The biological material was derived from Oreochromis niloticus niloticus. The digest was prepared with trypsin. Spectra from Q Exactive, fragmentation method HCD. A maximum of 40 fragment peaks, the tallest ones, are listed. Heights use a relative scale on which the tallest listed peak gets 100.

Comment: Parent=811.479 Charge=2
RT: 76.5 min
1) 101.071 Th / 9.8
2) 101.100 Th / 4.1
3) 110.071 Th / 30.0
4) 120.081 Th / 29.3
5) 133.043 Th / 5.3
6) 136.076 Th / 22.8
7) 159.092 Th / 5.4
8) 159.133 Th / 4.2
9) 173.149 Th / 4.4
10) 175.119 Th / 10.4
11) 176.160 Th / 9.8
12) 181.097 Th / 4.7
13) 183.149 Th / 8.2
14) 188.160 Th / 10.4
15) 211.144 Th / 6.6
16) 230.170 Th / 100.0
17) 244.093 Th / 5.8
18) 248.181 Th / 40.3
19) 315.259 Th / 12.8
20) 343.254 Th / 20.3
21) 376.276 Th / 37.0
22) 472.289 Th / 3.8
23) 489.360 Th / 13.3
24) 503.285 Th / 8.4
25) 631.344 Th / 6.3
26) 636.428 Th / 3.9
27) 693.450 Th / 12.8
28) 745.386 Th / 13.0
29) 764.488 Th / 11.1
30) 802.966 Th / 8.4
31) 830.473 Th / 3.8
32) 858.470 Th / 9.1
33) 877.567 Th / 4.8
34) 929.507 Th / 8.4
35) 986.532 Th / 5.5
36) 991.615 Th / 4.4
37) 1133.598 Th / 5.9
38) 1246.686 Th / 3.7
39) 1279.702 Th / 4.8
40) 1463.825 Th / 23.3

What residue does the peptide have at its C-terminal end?
K (lysine).

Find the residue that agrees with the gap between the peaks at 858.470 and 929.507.
The observed gap, 71.037, agrees with the residue mass of alanine (A), 71.037.

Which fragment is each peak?
376.28: y_1 +K[+229.1629]
489.36: y_2 +L
636.43: y_3 +F
693.45: y_4 +G
764.49: y_5 +A
877.57: y_6 +L
991.62: y_7 +N
1279.70: y_9 +C[+57.0215]Q
343.25: b_1 +[+229.1629]-L
503.29: b_2 +C[+57.0215]
631.34: b_3 +Q
745.39: b_4 +N
858.47: b_5 +L
929.51: b_6 +A
986.53: b_7 +G
1133.60: b_8 +F
1246.69: b_9 +L
315.26: a_1
830.47: a_5
802.97: parent-NH3++
101.07: Q immonium
120.08: F immonium
133.04: C(cam) immonium
230.17: tag ion

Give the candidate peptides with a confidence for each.
- [+229.1629]-LC[+57.0215]QNLAGFLK[+229.1629]	0.99

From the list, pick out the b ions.
b1, b2, b3, b4, b5, b6, b7, b8 and b9.

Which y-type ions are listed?
y1, y2, y3, y4, y5, y6, y7 and y9.

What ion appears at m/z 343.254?
m/z 343.254, ion b_1, the first residue (L), charge 1+.